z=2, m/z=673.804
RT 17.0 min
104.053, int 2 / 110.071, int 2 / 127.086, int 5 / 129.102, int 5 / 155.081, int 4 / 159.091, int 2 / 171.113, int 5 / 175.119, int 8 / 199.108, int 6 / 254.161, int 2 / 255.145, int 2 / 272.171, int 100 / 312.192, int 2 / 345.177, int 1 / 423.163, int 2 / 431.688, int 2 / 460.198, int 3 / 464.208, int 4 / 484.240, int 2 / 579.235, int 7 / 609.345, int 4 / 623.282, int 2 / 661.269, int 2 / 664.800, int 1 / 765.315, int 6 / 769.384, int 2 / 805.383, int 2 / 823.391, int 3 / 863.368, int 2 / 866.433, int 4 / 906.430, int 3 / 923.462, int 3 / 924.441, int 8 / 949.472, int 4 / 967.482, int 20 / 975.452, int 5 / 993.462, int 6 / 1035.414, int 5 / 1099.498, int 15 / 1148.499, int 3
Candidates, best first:
1. TPLGDTTHTC[+47.9847]PR, 90%
Molecular formula: C53H87N17O22S; Theoretical neutral mass: 1345.5932 Da; Bond coverage: 9 of 11; Neutral mass: 1345.593 Da
Annotation: y1 = 175.119, y2 = 272.171, y3 = 423.163, y5 = 661.269, y7 = 863.368, y9 = 1035.414, y10 = 1148.499, y11^2 = 623.282, b2 = 199.108, b3 = 312.192, b5 = 484.240, b8 = 823.391, b9 = 924.441, y2-H2O = 254.161, y2-NH3 = 255.145, b8-H2O = 805.383, b9-H2O = 906.430, a2 = 171.113, prec-H2O^2 = 664.800, imm H = 110.071

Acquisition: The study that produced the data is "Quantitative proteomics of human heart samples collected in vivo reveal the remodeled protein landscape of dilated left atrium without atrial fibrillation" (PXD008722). The material is from Homo sapiens. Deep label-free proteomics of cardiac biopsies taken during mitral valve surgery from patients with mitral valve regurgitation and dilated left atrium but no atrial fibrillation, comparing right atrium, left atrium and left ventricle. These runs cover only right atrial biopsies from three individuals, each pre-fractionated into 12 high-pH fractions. The sample: material: right atrium biopsy; clinical group: mitral valve regurgitation; fraction: 1. Enzyme used for proteolysis: trypsin. Which instrument and fragmentation? Q Exactive and HCD.